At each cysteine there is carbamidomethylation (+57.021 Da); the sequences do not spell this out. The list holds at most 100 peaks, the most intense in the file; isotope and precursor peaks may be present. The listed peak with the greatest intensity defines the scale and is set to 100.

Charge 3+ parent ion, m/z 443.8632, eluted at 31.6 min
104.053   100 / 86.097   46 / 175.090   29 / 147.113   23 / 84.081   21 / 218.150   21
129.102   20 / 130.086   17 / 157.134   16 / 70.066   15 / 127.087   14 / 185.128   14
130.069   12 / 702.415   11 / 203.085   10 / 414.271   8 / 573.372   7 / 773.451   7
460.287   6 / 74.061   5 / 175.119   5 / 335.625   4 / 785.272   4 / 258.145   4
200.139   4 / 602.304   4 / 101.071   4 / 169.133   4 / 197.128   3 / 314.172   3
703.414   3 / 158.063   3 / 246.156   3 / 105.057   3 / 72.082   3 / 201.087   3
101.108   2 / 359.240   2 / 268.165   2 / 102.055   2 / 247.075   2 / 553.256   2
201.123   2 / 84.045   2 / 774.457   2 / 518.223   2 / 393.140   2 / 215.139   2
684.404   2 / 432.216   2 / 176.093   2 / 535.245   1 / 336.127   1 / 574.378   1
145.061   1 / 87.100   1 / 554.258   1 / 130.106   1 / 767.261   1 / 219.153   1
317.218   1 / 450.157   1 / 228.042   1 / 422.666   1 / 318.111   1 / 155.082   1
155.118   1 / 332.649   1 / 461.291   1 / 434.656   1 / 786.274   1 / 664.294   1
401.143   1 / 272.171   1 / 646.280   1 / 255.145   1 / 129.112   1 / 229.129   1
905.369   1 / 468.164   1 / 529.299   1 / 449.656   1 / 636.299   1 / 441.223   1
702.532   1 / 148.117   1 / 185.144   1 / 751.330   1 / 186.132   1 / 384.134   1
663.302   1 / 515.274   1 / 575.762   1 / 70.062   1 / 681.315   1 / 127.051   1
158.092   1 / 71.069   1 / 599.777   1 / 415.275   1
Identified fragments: 147.113 [y1+] | 74.061 [y1++] | 218.150 [y2+] | 317.218 [y3+] | 414.271 [y4+] | 553.256 [y5+] | 681.315 [y6+] | 441.223 [y8++] | 203.085 [b2+] | 129.102 [y1-H2O+] | 130.086 [y1-NH3+] | 200.139 [y2-H2O+] | 201.123 [y2-NH3+] | 535.245 [y5-H2O+] | 663.302 [y6-H2O+] | 664.294 [y6-NH3+] | 332.649 [y6-NH3++] | 432.216 [y8-H2O++] | 175.090 [a2+] | 169.133 [internal PV-CO] | 197.128 [internal PV] | 247.075 [internal MD] | 268.165 [internal PVA] | 318.111 [internal AMD] | 468.164 [internal SLQD(+23.96)] | 70.066 [imm(P)] | 72.082 [imm(V)] | 84.045 [imm(Q-NH3)] | 84.081 [imm(K-NH3)] | 86.097 [imm(L/I)] | 101.071 [imm(Q)] | 101.108 [imm(K)] | 104.053 [imm(M)] | 71.069 [imm(P) isotope] | 87.100 [imm(L/I) isotope] | 105.057 [imm(M) isotope] | 148.117 [y1+ isotope] | 176.093 [a2+ isotope] | 219.153 [y2+ isotope] | 415.275 [y4+ isotope] | 554.258 [y5+ isotope]
Proposed peptide: MAMDSLQDPVAK + an aluminium ion in place of three protons (+23.958 Da) (site open)
Confidence: 90%
From protein: Soluble lytic murein transglycosylase SdpA (sdpA, A0A0H3C7P1) | Protein's organism: Caulobacter vibrioides | Neutral mass: 1328.568 Da

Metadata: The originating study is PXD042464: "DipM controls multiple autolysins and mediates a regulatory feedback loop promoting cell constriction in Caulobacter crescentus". Sample organism: Caulobacter vibrioides. Sample details: strain: NA1000 derivative; material: cells; extract: anti-FLAG co-immunoprecipitation after formaldehyde crosslinking. Digestion: trypsin. Instrument: Q Exactive Plus; fragmentation: HCD.